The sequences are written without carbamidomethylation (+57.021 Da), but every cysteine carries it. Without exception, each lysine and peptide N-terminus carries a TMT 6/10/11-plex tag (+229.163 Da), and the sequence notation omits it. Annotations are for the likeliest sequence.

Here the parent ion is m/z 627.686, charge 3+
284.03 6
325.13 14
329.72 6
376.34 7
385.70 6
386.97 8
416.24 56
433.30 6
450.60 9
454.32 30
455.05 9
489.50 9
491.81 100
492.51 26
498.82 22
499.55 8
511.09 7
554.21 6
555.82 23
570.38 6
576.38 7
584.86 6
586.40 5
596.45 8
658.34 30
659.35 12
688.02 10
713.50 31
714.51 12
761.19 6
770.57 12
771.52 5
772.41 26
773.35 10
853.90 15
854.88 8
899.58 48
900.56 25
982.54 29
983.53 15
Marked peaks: 658.34 [y5], 329.72 [y5^2+], 772.41 [y6], 386.97 [y6^2+], 982.54 [y8], 491.81 [y8^2+], 584.86 [y10^2+], 770.57 [b6], 899.58 [b7], 450.60 [b7^2+], 498.82 [b8^2+], 853.90 [b14^2+], 596.45 [b4-H2O], 586.40 [a4], 713.50 [b5 or y13^2+], 659.35 [y5 13C], 771.52 [b6 13C], 773.35 [y6 13C], 900.56 [b7 13C], 983.53 [y8 13C]
ID: ILGTVGEPINPEAWR (high, 90%)
Explained intensity: 62%; Bonds covered: 7 of 14; Source protein: Acetyl-coenzyme A synthetase (PCAL00307_LOCUS9557, A0A7S4E786); Protein positions: 381-395; Precursor neutral mass: 1880.036 Da; Residues whose order the peaks leave open: I1-V5, P11-W14

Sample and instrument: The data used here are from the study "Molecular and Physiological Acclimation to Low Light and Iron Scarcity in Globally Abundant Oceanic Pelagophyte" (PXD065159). Sample from Pelagomonas calceolata. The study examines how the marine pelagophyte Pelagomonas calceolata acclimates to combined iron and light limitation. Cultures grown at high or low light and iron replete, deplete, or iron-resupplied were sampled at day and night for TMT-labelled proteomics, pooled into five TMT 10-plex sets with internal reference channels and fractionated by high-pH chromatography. The sample: strain: CCMP1756; material: cells; medium: Aquil synthetic seawater; mixed conditions: iron replete, deplete and resupply at high and low light, day and night, plus pooled reference; fraction: 3. enzyme=trypsin. Spectra were acquired by CID fragmentation; the instrument was LTQ Orbitrap Velos. Low-resolution MS/MS; allow 0.5 m/z on fragment masses.